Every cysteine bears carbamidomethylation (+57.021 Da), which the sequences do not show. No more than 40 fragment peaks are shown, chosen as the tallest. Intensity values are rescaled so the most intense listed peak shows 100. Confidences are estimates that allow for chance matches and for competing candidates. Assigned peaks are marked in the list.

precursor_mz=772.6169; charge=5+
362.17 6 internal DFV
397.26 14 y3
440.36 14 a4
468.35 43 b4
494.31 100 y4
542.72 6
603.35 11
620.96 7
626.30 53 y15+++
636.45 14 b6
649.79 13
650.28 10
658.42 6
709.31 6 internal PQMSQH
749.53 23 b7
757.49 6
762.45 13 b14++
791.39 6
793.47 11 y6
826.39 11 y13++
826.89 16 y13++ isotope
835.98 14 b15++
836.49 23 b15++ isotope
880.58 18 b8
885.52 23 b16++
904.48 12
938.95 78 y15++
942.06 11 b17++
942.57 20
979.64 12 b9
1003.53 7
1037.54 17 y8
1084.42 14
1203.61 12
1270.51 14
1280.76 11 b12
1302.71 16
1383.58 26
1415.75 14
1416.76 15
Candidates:
1) KILIPALMVTAEKDFVLVPQMSQHMEDWIPHLK as its M+1 isotope [probable, 90%]
Mods: none | Organism: Homo sapiens | Observed mass: 3858.048 Da (M+1 peak) | Stretches of unproven order: K1-I4, P5-A6, T10-E12, K13-D14, P19-Q20, M21-M25, E26-D27, W28-I29, H31-K33

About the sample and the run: The material is from Homo sapiens. Sample details: material: colon mucosa biopsy; clinical group: rheumatoid arthritis, gastrointestinal healthy; method: label-free LC-MS/MS, Q Exactive Plus, positive DDA. The protease here was trypsin. The fragmentation method was HCD.